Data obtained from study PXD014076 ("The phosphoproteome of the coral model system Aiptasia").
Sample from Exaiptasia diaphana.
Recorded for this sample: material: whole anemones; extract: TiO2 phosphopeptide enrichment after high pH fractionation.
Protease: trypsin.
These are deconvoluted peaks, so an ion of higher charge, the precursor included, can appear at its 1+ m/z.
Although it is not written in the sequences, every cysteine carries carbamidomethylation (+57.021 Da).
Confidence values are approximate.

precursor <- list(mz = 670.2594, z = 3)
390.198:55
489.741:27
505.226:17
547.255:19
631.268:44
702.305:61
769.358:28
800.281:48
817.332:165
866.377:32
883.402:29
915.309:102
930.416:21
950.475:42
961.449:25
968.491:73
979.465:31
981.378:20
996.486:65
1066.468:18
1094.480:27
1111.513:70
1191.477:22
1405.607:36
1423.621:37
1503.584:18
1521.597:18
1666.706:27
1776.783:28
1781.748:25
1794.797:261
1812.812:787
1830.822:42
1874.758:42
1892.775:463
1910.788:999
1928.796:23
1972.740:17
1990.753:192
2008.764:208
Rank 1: ENRGS[Phospho]KDNIDAGS[Phospho]DGGEK
Confidence: fairly confident, 90%
Other candidates: -
Modifications: phosphorylation on S5 and phosphorylation on S13
Elemental formula: C71H119N25O39P2
Calculated monoisotopic mass: 2007.7572 Da
Precursor mass error: -0.4 ppm
Share of listed intensity explained: 23%
Cleavages seen: 5 of 17
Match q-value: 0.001
Neutral mass: 2007.756 Da
Residues whose order the peaks leave open: E1-N8, A11-S13, G15-K18
Ion assignments: 390.20 is y4 | 505.23 is y5 | 800.28 is y8 | 915.31 is y9 | 981.38 is b8 | 631.27 is y7-H3PO4 | 702.31 is y8-H3PO4 | 817.33 is y9-H3PO4 | 930.42 is y10-H3PO4 | 1781.75 is y17-H3PO4 | 769.36 is b7-H3PO4 | 883.40 is b8-H3PO4 | 996.49 is b9-H3PO4 | 1111.51 is b10-H3PO4 | 1191.48 is b10-H2O | 1521.60 is b14-H3PO4 | 2008.76 is precursor